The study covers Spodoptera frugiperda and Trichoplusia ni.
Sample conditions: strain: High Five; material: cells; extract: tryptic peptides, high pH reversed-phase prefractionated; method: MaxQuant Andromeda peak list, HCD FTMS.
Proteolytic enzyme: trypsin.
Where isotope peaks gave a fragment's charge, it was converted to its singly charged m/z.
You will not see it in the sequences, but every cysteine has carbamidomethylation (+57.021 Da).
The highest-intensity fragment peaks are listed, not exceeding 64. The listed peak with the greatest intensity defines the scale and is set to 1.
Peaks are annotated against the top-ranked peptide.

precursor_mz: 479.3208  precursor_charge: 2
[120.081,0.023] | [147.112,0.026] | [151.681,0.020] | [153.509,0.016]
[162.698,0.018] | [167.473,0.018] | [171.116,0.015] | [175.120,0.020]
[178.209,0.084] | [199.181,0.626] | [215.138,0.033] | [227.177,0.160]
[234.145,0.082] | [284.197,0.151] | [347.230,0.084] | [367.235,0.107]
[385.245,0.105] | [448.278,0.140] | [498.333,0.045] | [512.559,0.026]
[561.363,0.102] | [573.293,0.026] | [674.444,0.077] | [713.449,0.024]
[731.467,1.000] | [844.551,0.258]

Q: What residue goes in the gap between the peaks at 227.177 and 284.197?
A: Measured gap 57.020 versus residue mass 57.021: a match to glycine (G).

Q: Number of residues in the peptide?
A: It contains 9 residues.

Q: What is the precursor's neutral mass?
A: Taking the proton mass 1.00728 off the m/z and then multiplying by 2 gives 956.627 Da.

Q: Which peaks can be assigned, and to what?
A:
147.112 y1
234.145 y2
347.230 y3
448.278 y4
561.363 y5
674.444 y6
731.467 y7
844.551 y8
227.177 b2
284.197 b3
713.449 y7-H2O
199.181 a2
215.138 int. IT
385.245 int. GLIT

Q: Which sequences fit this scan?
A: LLGLITLSK
Est. probability: 0.99

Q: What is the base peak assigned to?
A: At m/z 731.467: y7, corresponding to the last 7 residues (GLITLSK), charge 1+.

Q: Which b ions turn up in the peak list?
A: b2 and b3.

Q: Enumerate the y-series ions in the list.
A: y1, y2, y3, y4, y5, y6, y7 and y8.